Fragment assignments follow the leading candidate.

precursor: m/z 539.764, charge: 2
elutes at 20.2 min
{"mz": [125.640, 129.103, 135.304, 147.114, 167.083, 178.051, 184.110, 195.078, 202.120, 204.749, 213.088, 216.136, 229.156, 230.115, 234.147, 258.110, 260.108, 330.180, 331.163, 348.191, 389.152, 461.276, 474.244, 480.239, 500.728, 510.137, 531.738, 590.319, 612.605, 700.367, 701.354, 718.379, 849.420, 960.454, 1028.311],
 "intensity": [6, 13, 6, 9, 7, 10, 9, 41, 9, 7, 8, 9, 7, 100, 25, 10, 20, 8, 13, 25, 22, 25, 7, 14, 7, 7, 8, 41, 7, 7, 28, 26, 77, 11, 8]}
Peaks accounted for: y1-H2O at 129.103, y1 at 147.114, a2 at 202.120, b2-NH3 at 213.088, y2-H2O at 216.136, b2 at 230.115, y2 at 234.147, int QE at 258.110, int QM at 260.108, y3-H2O at 330.180, y3-NH3 at 331.163, y3 at 348.191, int MQE at 389.152, y4 at 461.276, y8-H2O(2+) at 480.239, y5 at 590.319, y6-H2O at 700.367, y6-NH3 at 701.354, y6 at 718.379, y7 at 849.420, y8-NH3 at 960.454
Peptide matches:
1. TQMQELNSK	very strong, 99%
Modified residues: none
Calculated monoisotopic mass: 1077.5125 Da
Share of listed intensity explained: 78%
Cleavages seen: 7 of 8
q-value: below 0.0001
Organism: Trichoplusia ni
Measured neutral mass: 1077.513 Da
Order not shown by the fragments: T1-Q2

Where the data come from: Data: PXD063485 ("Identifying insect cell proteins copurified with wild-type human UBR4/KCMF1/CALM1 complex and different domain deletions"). The biological material was derived from Trichoplusia ni. Sample details: strain: High Five cells; material: purified recombinant human UBR4/KCMF1/CALM1 complex with copurified insect proteins; extract: HisTrap affinity and size-exclusion purification. The protease used was trypsin. Which instrument and fragmentation? Orbitrap Exploris 480 and HCD.